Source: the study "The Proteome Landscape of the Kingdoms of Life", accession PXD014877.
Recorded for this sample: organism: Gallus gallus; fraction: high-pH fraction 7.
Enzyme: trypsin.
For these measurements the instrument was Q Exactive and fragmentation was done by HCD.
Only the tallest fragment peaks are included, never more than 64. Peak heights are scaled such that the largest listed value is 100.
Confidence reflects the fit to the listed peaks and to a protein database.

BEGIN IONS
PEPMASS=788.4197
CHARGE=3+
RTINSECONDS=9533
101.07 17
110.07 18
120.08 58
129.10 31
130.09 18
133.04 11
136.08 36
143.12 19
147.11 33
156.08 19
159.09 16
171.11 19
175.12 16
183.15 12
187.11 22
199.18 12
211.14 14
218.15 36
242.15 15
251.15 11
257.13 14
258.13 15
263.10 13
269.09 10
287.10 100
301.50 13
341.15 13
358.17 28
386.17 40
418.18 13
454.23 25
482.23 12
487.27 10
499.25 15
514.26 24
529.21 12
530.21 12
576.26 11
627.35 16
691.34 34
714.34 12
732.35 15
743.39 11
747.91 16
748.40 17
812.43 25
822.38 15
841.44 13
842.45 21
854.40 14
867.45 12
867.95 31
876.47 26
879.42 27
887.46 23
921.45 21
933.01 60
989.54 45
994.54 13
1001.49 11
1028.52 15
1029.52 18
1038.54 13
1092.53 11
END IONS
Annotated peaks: 101.07 [Q immonium], 110.07 [H immonium], 129.10 [y(1)-H2O], 130.09 [y(1)-NH3], 147.11 [y(1)], 218.15 [y(2)], 269.09 [b(3)-H2O], 287.10 [b(3)], 358.17 [a(4)], 386.17 [b(4)], 482.23 [b(5)-NH3], 499.25 [b(5)], 747.91 [y(13)++], 812.43 [y(14)++], 867.45 [y(15)-H2O++], 867.95 [y(15)-NH3++], 876.47 [y(15)++], 933.01 [y(16)++], 989.54 [y(17)++]
Proposed sequence: DGNVLLQEMQIQH[Carbamidomethyl]PTASLIAK
How sure: very low, 30%
Other possibilities: anything else, moderate, 70%
Observed mass: 2362.237 Da